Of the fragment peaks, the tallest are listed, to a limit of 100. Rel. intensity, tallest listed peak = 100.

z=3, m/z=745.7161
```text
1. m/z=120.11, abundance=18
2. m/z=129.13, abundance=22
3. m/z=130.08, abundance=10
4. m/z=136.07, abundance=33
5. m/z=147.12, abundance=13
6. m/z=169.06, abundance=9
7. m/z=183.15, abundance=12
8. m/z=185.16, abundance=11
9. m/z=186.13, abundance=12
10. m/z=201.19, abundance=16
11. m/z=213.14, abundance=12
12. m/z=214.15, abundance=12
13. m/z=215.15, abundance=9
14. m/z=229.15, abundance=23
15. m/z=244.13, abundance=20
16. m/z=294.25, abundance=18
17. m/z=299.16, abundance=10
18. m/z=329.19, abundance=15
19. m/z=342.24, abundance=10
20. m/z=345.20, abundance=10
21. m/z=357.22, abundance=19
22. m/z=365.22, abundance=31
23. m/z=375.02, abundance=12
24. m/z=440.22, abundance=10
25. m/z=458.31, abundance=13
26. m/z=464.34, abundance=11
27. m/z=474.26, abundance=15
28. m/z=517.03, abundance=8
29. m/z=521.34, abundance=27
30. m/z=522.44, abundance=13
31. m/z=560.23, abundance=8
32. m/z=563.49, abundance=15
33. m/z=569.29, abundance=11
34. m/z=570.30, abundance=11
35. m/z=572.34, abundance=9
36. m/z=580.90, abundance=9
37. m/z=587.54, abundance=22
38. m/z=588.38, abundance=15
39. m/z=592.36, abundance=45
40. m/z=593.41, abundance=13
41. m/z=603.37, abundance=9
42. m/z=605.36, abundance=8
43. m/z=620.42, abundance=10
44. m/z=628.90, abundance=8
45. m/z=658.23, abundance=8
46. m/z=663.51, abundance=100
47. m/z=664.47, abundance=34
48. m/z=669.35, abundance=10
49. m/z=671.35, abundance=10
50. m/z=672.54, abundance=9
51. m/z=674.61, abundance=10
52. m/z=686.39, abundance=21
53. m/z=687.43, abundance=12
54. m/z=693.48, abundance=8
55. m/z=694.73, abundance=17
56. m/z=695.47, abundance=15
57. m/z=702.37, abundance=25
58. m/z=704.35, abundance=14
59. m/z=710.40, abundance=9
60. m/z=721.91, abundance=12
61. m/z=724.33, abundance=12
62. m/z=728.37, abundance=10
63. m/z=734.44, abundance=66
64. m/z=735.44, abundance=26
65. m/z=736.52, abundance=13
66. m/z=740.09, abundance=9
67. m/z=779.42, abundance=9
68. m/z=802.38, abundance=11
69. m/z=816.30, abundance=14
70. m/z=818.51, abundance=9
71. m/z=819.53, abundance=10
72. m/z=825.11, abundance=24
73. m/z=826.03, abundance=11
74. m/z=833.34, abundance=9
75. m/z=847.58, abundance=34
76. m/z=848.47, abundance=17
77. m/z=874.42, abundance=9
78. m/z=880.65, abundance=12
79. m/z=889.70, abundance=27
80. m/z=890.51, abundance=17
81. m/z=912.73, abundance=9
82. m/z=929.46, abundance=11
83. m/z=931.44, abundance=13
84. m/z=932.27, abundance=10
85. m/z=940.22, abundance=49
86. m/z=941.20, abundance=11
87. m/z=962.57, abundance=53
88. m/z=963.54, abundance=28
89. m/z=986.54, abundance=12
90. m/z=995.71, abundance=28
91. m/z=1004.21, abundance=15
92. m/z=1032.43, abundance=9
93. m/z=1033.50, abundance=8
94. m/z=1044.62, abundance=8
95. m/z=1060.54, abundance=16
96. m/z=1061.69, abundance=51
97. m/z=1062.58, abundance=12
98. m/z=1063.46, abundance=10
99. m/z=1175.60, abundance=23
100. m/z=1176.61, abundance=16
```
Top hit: LDQTEMDKVNVDLAAAGVAFK
Assignment confidence: 99%
Modified residues: none | Molecular formula: C97H159N25O33S | Calculated mass: 2234.1253 Da | Precursor mass error: +0.5 ppm | Bond coverage: 16 of 20 | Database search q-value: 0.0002 | Measured neutral mass: 2234.126 Da | Order not fixed by the main ion series: L1-D2, M6-D7, K8-V9, N10-V11
Fragment assignments: 663.51 = y7; 734.44 = y8; 962.57 = y10; 1061.69 = y20^2+ or y11; 940.22 = y18^2+; 592.36 = y6; 664.47 = y7 isotope; 847.58 = y9; 365.22 = y3; 963.54 = y10 isotope; 521.34 = y5; 889.70 = y17^2+; 735.44 = y8 isotope; 825.11 = y16^2+; 1175.60 = y12; 229.15 = b2; 129.13 = y1-H2O; 357.22 = b3; 120.11 = imm(F); 294.25 = y2; 848.47 = y9 isotope; 201.19 = a2; 1176.61 = y12 isotope; 1060.54 = b9; 1004.21 = y19^2+; 329.19 = a3; 147.12 = y1; 593.41 = y6 isotope; 458.31 = b4; 522.44 = y5 isotope; 569.29 = b5-H2O; 464.34 = y4; 440.22 = b4-H2O; 833.34 = b7

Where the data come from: Protein cleavage by trypsin. Note that the data were acquired on Orbitrap Fusion with HCD fragmentation. Expect fragment mass errors of up to 0.5 m/z.